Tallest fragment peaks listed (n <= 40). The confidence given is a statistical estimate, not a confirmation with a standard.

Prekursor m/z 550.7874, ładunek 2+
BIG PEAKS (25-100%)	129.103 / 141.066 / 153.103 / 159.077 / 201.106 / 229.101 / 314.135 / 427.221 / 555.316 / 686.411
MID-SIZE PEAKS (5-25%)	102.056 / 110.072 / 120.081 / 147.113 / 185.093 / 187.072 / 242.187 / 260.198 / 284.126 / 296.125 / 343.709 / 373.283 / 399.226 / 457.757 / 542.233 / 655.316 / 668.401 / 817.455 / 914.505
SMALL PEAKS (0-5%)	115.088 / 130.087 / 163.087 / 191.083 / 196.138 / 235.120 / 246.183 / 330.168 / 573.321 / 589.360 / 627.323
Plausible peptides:
* GEPMPSELKL, high
Mods: none | Precursor mass error: +1.7 ppm | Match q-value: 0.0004 | Neutral mass: 1099.560 Da | Residues whose order the peaks leave open: G1-E2, S6-E7, K9-L10
Peaks accounted for:
* 260.20 = y2
* 373.28 = y3
* 589.36 = y5
* 686.41 = y6
* 343.71 = y6++
* 817.46 = y7
* 914.51 = y8
* 457.76 = y8++
* 187.07 = b2
* 284.13 = b3
* 242.19 = y2-H2O
* 668.40 = y6-H2O
* 159.08 = a2
* 296.13 = internal PSE-H2O
* 314.14 = internal PSE
* 330.17 = internal SEL
* 427.22 = internal PSEL
* 542.23 = internal PMPSE
* 555.32 = internal PSELK
* 655.32 = internal PMPSEL
* 102.06 = E immonium

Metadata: This one is from Homo sapiens. The sample: material: brain tumor tissue; clinical group: meningioma. The protein sample was treated with trypsin for digestion. The instrument was Q Exactive, and the fragmentation method was HCD.